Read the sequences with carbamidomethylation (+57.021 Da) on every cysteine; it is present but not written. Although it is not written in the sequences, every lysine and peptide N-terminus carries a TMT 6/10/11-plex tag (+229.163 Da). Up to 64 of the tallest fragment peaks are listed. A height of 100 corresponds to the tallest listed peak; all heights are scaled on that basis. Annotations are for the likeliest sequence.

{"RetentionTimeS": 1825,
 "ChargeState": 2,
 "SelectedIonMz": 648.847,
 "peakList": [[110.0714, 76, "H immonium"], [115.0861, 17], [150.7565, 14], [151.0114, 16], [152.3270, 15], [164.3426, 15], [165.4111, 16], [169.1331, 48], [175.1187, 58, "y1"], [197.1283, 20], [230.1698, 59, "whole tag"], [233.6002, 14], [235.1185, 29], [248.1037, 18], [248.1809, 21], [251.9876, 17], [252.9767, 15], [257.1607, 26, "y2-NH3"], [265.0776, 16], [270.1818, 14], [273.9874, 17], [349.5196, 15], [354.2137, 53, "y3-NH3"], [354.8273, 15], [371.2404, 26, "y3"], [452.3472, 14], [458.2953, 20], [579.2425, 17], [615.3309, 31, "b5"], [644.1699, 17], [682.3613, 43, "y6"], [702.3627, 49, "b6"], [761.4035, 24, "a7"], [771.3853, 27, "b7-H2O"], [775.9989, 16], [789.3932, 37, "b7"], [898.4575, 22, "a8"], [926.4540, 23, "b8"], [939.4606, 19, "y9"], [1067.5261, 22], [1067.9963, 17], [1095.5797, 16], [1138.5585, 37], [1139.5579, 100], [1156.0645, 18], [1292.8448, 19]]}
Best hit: GAGAESSHPVR
Confidence: confident, 99%
Mods: only the fixed ones; Molecular formula: C51[13C]4H90N17[15N]O18; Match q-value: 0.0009; From protein: Cation-independent mannose-6-phosphate receptor (IGF2R, P11717); Taxon: Homo sapiens; Neutral mass: 1295.679 Da

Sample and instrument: The biological source of the sample is Homo sapiens. Sample details: strain: KKU-213; material: biliary tract cancer cells; extract: whole proteome. enzyme=trypsin. Measured on Q Exactive.